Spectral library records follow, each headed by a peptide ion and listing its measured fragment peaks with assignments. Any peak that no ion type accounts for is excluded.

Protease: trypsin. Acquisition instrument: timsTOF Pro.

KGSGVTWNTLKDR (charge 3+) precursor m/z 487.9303
  272.137[113] "y(2)-H2O"
  401.212[257] "y(3)-NH3"
  418.238[200] "y(3)"
  466.239[69] "b(9)^2"
  517.265[141] "y(8)^2"
  530.289[157] "b(6)"
  531.322[677] "y(4)"
  632.373[999] "y(5)"
  638.844[166] "y(11)^2"
  746.418[207] "y(6)"
  915.467[310] "y(7)-NH3"
  932.491[122] "y(7)"
Assignment confidence: very high